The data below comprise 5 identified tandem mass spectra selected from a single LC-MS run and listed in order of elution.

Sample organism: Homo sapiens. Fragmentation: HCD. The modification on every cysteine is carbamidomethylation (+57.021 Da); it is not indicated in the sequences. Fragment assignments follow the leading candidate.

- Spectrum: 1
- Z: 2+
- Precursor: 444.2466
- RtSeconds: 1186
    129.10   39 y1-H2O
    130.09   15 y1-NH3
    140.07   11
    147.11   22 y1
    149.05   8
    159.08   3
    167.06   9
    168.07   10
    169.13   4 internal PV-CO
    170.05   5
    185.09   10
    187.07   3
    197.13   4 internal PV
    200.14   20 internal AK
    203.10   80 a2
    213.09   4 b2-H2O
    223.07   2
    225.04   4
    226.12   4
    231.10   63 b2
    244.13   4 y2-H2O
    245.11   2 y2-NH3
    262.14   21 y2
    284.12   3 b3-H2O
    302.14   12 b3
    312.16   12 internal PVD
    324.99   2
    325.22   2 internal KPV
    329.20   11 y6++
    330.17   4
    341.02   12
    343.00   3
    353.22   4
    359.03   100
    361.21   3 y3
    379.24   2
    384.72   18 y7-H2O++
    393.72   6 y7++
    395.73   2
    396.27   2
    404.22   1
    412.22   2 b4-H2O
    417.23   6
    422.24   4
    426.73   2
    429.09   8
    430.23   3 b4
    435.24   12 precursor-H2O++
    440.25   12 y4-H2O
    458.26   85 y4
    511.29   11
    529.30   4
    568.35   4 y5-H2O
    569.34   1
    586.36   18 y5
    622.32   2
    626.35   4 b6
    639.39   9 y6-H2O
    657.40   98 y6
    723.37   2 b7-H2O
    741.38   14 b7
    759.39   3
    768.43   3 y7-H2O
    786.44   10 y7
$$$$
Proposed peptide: TEAKPVDK (99%)

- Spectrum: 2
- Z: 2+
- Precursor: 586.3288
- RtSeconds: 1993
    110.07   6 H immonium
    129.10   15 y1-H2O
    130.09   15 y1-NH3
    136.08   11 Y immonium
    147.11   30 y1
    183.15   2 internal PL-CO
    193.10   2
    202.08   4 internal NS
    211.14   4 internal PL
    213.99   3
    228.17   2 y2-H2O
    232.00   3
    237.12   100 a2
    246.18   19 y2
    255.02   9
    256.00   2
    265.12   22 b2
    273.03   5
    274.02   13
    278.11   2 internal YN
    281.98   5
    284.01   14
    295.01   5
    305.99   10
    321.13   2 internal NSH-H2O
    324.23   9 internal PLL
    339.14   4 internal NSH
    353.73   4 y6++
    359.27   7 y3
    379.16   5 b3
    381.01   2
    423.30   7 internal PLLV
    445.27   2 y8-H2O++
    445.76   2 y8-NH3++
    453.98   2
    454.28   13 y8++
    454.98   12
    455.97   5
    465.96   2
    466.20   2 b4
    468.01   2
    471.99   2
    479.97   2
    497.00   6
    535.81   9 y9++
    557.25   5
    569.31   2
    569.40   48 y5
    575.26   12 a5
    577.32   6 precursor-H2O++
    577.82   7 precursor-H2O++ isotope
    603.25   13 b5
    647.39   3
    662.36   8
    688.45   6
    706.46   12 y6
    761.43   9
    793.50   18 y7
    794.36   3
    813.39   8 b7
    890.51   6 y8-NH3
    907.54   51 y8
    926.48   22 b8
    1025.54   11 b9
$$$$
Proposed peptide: TYNSHPLLVK (99%)

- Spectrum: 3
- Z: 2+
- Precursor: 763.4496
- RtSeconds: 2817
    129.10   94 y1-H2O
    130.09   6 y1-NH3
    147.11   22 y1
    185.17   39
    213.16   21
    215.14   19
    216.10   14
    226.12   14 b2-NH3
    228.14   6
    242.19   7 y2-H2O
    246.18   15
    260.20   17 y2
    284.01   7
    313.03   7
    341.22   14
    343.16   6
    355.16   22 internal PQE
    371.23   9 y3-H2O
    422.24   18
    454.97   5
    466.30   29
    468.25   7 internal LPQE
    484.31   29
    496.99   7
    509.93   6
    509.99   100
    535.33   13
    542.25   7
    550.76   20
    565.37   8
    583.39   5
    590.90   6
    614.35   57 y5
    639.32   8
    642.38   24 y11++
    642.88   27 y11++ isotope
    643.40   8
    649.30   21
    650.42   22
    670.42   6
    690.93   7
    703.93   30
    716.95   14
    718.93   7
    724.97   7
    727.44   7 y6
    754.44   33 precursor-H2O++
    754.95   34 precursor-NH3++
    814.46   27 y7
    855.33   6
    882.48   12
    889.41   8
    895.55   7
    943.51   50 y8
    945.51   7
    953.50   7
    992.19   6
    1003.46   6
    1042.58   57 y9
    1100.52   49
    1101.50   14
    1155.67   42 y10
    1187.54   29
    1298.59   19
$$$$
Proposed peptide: [Carbamyl]-AKKLVESLPQEIK (90%)

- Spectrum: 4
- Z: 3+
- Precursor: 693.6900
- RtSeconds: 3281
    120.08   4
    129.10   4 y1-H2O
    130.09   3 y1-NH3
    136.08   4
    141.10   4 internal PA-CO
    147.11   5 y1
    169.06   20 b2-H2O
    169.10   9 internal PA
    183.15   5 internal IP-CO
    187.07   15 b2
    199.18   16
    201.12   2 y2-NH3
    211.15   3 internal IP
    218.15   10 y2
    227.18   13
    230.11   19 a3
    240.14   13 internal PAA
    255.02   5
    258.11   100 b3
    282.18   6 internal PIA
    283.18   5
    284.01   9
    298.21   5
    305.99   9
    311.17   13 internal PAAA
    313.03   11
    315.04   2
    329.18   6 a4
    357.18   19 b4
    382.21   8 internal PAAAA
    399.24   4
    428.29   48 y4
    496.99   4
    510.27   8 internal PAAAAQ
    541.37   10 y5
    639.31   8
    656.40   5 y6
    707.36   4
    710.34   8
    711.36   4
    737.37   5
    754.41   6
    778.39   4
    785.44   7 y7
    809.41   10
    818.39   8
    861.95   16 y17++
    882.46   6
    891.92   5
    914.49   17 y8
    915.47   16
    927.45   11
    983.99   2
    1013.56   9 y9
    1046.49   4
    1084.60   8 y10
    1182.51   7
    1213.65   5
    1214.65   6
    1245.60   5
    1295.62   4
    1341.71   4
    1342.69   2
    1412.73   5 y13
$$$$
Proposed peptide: [Acetyl]-SGAVPAAAAQEAVEEDIPIAK (90%)
Likely interfering peptide: ILAFYNLAQMHASGTGVMR, 3+, precursor 694.02. Ions: b2 227.18, b3 298.21, y7 707.36, y8 778.39, y10 1046.49, y12 1245.60

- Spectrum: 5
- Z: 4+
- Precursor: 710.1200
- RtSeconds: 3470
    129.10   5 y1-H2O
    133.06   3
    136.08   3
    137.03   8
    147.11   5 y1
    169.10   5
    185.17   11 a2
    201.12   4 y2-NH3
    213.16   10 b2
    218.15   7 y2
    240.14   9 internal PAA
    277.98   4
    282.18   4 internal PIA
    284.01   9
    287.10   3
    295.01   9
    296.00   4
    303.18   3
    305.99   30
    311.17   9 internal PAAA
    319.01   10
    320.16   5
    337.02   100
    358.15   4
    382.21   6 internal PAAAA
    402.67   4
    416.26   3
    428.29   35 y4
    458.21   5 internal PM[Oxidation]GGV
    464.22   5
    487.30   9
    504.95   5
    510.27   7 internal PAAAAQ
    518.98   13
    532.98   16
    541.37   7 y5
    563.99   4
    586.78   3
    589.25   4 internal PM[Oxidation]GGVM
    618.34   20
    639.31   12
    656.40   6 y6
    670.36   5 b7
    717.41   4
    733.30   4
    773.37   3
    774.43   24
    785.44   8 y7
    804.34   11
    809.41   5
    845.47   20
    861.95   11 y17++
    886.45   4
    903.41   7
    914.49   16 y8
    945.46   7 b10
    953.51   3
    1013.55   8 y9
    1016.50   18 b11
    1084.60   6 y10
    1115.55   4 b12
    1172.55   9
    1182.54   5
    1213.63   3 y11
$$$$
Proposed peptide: LVPM[Oxidation]GGVMSGAVPAAAAQEAVEEDIPIAK (90%) or LVPMGGVM[Oxidation]SGAVPAAAAQEAVEEDIPIAK (5%)
These differ only in where the modification sits.